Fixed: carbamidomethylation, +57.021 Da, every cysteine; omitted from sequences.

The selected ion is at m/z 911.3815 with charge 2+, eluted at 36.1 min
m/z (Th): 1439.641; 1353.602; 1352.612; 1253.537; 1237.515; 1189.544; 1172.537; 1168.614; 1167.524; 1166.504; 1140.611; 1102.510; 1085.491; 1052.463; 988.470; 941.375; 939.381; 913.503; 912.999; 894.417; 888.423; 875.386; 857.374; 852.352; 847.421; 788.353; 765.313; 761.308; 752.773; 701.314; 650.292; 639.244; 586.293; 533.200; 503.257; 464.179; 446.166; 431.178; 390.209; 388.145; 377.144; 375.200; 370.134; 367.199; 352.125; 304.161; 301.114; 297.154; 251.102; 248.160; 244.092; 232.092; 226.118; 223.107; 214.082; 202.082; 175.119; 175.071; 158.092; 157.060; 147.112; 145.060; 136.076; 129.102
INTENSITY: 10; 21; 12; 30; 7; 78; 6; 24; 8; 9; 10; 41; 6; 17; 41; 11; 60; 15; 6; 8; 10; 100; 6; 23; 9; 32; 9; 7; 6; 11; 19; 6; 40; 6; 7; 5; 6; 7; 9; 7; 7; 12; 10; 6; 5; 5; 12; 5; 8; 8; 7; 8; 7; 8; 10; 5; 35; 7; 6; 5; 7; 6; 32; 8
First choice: SSSGSYSNLSSDM[+15.9949]QAER
Conf.: very strong
Also possible: none
Calculated mass: 1820.7483 Da | Explained intensity: 69% | Bonds covered: 12 of 16 | Neutral mass: 1820.748 Da | Termini: one end was not made by the enzyme | Order not fixed by the main ion series: S3-Y6
Interpreted peaks:
ion	m/z
imm. Y	136.076
b2-H2O	157.060
y1-NH3	158.092
b2	175.071
y1	175.119
int. SSG-H2O	214.082
int. SSG	232.092
b3-H2O	244.092
b4-H2O	301.114
y2	304.161
y3	375.200
b5-H2O	388.145
y4	503.257
y5-CH4SO	586.293
y5	650.292
y6	765.313
y7-CH4SO	788.353
y7	852.352
y8-CH4SO	875.386
y8	939.381
y9-CH4SO	988.470
y9	1052.463
y10-CH4SO	1102.510
y10	1166.504
y11-CH4SO	1189.544
y11	1253.537
y12-CH4SO	1352.612
y13-CH4SO	1439.641

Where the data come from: Species sampled: Schistosoma mansoni. Sample conditions: material: male head; time: adult, 45 days after mouse infection; sex: male. Protein digestion was performed with trypsin.